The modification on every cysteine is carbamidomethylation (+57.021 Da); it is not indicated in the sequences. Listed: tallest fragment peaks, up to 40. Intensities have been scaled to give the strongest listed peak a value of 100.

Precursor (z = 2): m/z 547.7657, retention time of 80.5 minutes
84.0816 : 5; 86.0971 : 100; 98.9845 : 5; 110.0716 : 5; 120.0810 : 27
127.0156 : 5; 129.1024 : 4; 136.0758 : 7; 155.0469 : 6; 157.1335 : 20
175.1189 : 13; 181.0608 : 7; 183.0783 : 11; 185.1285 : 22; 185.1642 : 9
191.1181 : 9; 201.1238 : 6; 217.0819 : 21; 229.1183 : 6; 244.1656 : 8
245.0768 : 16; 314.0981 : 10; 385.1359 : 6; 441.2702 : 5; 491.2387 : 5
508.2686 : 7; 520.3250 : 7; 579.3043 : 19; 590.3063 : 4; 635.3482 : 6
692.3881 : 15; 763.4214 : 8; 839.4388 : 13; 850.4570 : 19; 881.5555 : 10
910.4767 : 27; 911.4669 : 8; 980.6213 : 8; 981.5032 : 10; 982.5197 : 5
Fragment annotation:
imm. L/I 86.0971
imm. F 120.0810
y(1) 175.1189
a(2) 217.0819
b(2) 245.0768
b(3)-H2O 314.0981
b(4)-H2O 385.1359
y(3)-NH3 491.2387
y(3) 508.2686
y(4) 579.3043
y(5) 692.3881
y(6) 763.4214
y(7) 850.4570
Call: DESALAFWR [very high]
Modifications: none; Molecular formula: C50H71N13O15; Theoretical neutral mass: 1093.5193 Da; Error: -2.2 ppm; Residues the ladder does not order: D1-E2, F7-W8
Likely interfering peptide: IAAGFDVFVR (2+, m/z 547.80): b(2) 185.1285, y(4) 520.3250, y(5) 635.3482, y(7) 839.4388, y(8) 910.4767

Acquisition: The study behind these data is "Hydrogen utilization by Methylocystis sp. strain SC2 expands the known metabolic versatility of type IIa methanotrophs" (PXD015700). The sample originates from Methylocystis hydrogenophila. The proteins were cleaved with trypsin. Instrument = Q Exactive.